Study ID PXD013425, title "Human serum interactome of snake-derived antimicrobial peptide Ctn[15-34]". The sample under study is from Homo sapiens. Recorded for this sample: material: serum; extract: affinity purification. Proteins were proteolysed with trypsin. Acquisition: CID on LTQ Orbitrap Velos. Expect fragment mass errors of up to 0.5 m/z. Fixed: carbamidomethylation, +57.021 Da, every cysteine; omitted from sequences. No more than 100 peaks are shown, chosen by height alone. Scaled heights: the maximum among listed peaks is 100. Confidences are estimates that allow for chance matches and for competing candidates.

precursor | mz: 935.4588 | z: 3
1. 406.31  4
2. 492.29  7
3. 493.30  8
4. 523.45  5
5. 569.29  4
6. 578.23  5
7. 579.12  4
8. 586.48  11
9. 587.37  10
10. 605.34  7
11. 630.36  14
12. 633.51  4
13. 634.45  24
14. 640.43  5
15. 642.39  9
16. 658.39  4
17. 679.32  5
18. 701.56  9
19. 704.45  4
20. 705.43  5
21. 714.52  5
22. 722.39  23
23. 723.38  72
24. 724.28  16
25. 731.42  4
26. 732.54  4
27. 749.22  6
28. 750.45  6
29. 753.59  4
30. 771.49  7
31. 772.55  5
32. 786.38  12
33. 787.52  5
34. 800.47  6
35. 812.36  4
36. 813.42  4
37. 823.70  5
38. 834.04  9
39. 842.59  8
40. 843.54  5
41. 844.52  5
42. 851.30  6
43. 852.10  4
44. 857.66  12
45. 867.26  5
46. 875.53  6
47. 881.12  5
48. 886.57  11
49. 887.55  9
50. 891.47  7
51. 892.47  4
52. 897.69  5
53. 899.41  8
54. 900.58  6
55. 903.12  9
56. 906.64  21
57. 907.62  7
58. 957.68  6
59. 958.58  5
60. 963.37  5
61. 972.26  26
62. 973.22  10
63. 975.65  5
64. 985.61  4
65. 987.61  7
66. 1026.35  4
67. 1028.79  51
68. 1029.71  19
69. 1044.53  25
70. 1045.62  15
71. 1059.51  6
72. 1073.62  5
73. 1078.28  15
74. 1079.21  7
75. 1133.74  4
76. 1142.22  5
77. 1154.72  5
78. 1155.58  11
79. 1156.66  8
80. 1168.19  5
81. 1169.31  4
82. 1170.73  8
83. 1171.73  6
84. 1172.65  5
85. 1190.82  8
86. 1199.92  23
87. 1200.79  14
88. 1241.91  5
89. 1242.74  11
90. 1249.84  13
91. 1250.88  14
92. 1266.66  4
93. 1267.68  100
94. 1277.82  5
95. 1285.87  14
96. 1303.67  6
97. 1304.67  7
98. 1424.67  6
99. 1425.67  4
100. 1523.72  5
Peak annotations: 406.31 [y3 +VCK] | 642.39 [y5 +HV] | 771.49 [y6 +E] | 886.57 [y7 +D] | 1044.53 [y9 +GT] | 1303.67 [y11 +MQ] | 972.26 [y17++] | 1028.79 [y18++ +L] | 1078.28 [y19++ +V] | 834.04 [y22+++ +TS(fo)Q] | 1285.87 [y23++ +A] | 857.66 [y23+++] | 749.22 [b7] | 975.65 [b9 +LL] | 1249.84 [b23++] | 1155.58 [y10-NH3] | 906.64 [y16-H2O++] | 1199.92 [y21++ or b22++] | 1045.62 [y9 M+1] | 1156.66 [y10-NH3 M+1]
Match: YAATS(fo)QVLLPSKDVMQGTDEHVVCK
How sure: low, 60%
Other contenders: YAAT(fo)SQVLLPSKDVMQGTDEHVVCK (very low, 25%); none of these (very low, 15%)
Source protein: Immunoglobulin heavy constant mu (IGHM, P01871); Protein positions: 65-89; Organism: Homo sapiens; Measured neutral mass: 2803.355 Da